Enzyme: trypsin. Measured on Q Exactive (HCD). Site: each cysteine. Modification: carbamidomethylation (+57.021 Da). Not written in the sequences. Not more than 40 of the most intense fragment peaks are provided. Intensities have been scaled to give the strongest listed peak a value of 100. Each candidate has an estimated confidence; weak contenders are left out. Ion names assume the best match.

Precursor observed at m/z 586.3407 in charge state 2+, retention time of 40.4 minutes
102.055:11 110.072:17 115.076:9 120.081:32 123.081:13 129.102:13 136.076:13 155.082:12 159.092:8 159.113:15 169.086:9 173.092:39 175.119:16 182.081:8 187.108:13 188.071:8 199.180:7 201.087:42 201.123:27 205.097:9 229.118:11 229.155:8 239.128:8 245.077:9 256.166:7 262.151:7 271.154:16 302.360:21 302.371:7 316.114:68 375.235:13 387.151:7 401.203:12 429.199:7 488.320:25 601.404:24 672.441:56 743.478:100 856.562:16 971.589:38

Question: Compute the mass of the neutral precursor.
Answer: The value is 1170.667 Da, the product of (m/z − 1.00728) and 2.

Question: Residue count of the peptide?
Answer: 11 amino acid residues.

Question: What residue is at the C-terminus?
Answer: Residue: arginine (R).

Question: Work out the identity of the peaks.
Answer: y1 at 175.12; y2 at 262.15; y3 at 375.24; y4 at 488.32; y5 at 601.40; y6 at 672.44; y7 at 743.48; y8 at 856.56; y9 at 971.59; b2 at 201.09; b3 at 316.11; b4 at 429.20; a2 at 173.09; a4 at 401.20; int(IS) at 201.12; int(DI) at 229.12; int(ED) at 245.08; int(IAA) at 256.17; immonium E at 102.06

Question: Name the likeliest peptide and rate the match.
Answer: {"AEDIAALIISR": 0.99}

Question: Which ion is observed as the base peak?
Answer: mz=743.478; ion=y7; description=the last 7 residues (AALIISR), charge 1+

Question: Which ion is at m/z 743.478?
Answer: Ion: y7. m/z: 743.478. Corresponds to the last 7 residues (AALIISR), charge 1+.

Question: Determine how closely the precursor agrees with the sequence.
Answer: From the calculated m/z, 586.3377, an error of +5.1 ppm follows.

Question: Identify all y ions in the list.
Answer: y1, y2, y3, y4, y5, y6, y7, y8 and y9.